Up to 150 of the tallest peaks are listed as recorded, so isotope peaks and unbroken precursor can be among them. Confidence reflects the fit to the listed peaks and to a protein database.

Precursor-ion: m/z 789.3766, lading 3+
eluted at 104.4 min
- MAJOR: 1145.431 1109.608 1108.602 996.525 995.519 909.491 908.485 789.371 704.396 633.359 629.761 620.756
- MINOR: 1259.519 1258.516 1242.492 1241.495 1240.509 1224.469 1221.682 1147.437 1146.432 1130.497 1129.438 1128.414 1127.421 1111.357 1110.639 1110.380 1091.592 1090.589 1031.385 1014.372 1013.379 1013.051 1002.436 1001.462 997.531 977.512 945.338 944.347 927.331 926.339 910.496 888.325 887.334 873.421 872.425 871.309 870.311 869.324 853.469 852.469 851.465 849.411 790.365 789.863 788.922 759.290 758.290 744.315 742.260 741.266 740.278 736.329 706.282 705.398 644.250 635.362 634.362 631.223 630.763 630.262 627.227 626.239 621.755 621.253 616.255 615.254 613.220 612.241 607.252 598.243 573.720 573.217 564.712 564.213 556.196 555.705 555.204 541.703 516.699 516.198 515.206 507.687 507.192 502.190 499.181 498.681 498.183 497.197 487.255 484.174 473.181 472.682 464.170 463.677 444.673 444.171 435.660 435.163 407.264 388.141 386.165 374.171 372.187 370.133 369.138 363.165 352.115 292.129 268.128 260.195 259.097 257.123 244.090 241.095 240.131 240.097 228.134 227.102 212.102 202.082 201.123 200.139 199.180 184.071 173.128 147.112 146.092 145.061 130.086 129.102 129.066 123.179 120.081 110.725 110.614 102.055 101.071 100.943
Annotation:
147.112 y1 +K
260.195 y2 +L
407.264 y3 +F
633.359 y5 +PE
704.396 y6 +A
851.465 y7 +F
908.485 y8 +G
995.519 y9 +S
1108.602 y10 +L
1221.682 y11 +I
257.123 b2 +QQ
386.165 b3 +E
515.206 b4 +E
644.250 b5 +E
758.290 b6 +N
887.334 b7 +E
944.347 b8 +G
1031.385 b9 +S
1145.431 b10 +N
1258.516 b11 +I
129.102 y1-H2O
130.086 y1-NH3
977.512 y9-H2O
1090.589 y10-H2O
240.097 b2-NH3
369.138 b3-NH3
497.197 b4-H2O
498.183 b4-NH3
626.239 b5-H2O
627.227 b5-NH3
740.278 b6-H2O
741.266 b6-NH3
869.324 b7-H2O
870.311 b7-NH3
926.339 b8-H2O
927.331 b8-NH3
1127.421 b10-H2O
1128.414 b10-NH3
1240.509 b11-H2O
1241.495 b11-NH3
101.071 a1
616.255 a5
789.371 parent^3
145.061 int GS
173.128 int LS-CO
184.071 int SN-H2O
200.139 int NI-CO
201.123 int LS
202.082 int SN
227.102 int PE
228.134 int NI
244.090 int EN
292.129 int SGF
363.165 int SGFA
372.187 int GSNI
374.171 int PEF
487.255 int PEFL
102.055 immonium E
120.081 immonium F
634.362 y5 13C
635.362 y5 13C2
705.398 y6 13C
759.290 b6 13C
852.469 y7 13C
853.469 y7 13C2
871.309 b7-NH3 13C
909.491 y8 13C
910.496 y8 13C2
996.525 y9 13C
997.531 y9 13C2
1091.592 y10-H2O 13C
1109.608 y10 13C
1146.432 b10 13C
1147.437 b10 13C2
1242.492 b11-NH3 13C
1259.519 b11 13C
Sequence: QQEEENEGSNILSGFAPEFLK (near certain)
PTMs: none | Elemental formula: C103H156N26O38 | Error: +0.2 ppm | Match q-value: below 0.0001 | Residues whose order the peaks leave open: P17-E18

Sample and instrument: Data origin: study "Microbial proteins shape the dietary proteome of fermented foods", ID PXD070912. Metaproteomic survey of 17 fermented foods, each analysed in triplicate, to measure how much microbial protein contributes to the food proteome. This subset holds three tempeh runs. Experimental condition: material: tempeh; extract: SDS lysate, S-Trap tryptic peptides. Proteolysis: trypsin. Setup: Orbitrap Exploris 480, HCD.